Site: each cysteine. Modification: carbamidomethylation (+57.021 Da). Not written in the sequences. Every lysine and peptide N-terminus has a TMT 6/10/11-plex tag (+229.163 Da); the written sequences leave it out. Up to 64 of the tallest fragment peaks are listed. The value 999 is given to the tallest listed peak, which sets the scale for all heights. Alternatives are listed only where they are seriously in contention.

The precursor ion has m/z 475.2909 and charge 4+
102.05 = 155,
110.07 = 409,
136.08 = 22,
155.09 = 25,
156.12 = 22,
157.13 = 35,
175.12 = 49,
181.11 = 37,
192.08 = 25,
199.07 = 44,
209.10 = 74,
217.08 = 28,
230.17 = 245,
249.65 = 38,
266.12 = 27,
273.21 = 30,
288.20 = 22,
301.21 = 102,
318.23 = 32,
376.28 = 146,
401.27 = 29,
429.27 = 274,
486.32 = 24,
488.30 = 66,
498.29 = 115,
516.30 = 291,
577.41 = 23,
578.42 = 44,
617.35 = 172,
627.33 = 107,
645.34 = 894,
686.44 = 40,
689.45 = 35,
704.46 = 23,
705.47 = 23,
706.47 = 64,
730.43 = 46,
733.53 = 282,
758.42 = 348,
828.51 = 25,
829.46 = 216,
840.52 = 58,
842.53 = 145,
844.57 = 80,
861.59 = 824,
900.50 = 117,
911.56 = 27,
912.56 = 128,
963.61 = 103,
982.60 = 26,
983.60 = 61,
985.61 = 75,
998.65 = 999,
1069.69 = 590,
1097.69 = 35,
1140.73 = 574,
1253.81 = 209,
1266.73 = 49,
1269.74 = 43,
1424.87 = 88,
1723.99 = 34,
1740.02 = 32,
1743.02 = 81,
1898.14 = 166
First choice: AQSELAAHQKK, probability 0.99
Modified residues: only the fixed ones
Formula: C75[13C]12H147N20[15N]3O23
Error: -0.5 ppm
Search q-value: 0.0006
From protein: Proteasome subunit alpha type-1 (PSMA1, P25786)
Protein's organism: Homo sapiens
Observed mass: 1897.134 Da
Fragment annotation:
102.05 = 155 immonium E,
110.07 = 409 immonium H,
136.08 = 22 ?,
155.09 = 25 ?,
156.12 = 22 ?,
157.13 = 35 ?,
175.12 = 49 ?,
181.11 = 37 AH-28 internal,
192.08 = 25 ?,
199.07 = 44 SE-18 internal,
209.10 = 74 AH internal,
217.08 = 28 SE internal,
230.17 = 245 whole tag,
249.65 = 38 ?,
266.12 = 27 HQ internal,
273.21 = 30 a1,
288.20 = 22 ?,
301.21 = 102 b1,
318.23 = 32 ?,
376.28 = 146 y1,
401.27 = 29 a2,
429.27 = 274 b2,
486.32 = 24 QK internal,
488.30 = 66 a3,
498.29 = 115 b3-18,
516.30 = 291 b3,
577.41 = 23 ?,
578.42 = 44 ?,
617.35 = 172 a4,
627.33 = 107 b4-18,
645.34 = 894 b4,
686.44 = 40 ?,
689.45 = 35 ?,
704.46 = 23 ?,
705.47 = 23 ?,
706.47 = 64 ?,
730.43 = 46 a5,
733.53 = 282 y2,
758.42 = 348 b5,
828.51 = 25 ?,
829.46 = 216 b6,
840.52 = 58 ?,
842.53 = 145 ?,
844.57 = 80 y3-17,
861.59 = 824 y3,
900.50 = 117 b7,
911.56 = 27 ?,
912.56 = 128 ?,
963.61 = 103 ?,
982.60 = 26 ?,
983.60 = 61 ?,
985.61 = 75 ?,
998.65 = 999 y4,
1069.69 = 590 y5,
1097.69 = 35 ?,
1140.73 = 574 y6,
1253.81 = 209 y7,
1266.73 = 49 ?,
1269.74 = 43 ?,
1424.87 = 88 ?,
1723.99 = 34 ?,
1740.02 = 32 ?,
1743.02 = 81 ?,
1898.14 = 166 prec

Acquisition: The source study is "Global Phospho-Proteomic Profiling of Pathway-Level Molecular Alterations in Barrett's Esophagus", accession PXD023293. Taxon: Homo sapiens. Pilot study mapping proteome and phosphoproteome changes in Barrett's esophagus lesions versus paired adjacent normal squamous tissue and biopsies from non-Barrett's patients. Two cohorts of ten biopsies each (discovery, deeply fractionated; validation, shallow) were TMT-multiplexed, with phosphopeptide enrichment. Conditions of this sample: material: esophageal biopsy; multiplexed: Barrett's esophagus, paired adjacent normal and non-Barrett's control biopsies. Protein cleavage by trypsin. Note that the instrument was Q Exactive HF-X. These are deconvoluted peaks, so an ion of higher charge, the precursor included, can appear at its 1+ m/z.